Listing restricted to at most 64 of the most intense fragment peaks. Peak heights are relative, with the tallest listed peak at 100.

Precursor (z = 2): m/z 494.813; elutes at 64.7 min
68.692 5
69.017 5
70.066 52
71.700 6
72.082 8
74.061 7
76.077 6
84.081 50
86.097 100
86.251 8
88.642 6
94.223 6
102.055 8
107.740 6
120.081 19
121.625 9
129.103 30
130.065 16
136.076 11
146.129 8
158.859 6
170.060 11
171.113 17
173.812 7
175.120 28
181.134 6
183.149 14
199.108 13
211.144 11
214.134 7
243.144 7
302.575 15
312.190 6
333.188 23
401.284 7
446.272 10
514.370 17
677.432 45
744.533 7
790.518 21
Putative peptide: TPLYLLIR
Estimated confidence: secure, 99%
Could also be: none found
Molecular formula: C48H81N11O11; Calculated mass: 987.6117 Da; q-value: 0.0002; Source protein: Twinfilin (ASPBRDRAFT_59170, A0A1L9U670); Location: 65-72; Measured neutral mass: 987.611 Da; Order not shown by the fragments: T1-P2
Fragment matches: imm P (70.066); a1 (74.061); imm L/I (86.097); imm Y (136.076); a2 (171.113); y1 (175.120); int PL-CO (183.149); b2 (199.108); int PL (211.144); b3 (312.190); y3 (401.284); y4 (514.370); y5 (677.432); y6 (790.518)

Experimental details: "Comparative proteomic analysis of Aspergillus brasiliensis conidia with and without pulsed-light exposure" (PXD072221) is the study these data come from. The analysed material came from Aspergillus brasiliensis CBS 101740. Shotgun proteomics compared Aspergillus brasiliensis conidia exposed to a high-fluence pulsed-light treatment (xenon lamp) with untreated conidia, to assess molecular alterations such as oxidative damage. Four biological replicates per condition, label-free. Sample details: strain: CBS 101740; material: conidia; treatment: pulsed light; dose: 1.24 J/cm2. The peptides result from digestion with trypsin. Data acquired on Q Exactive HF.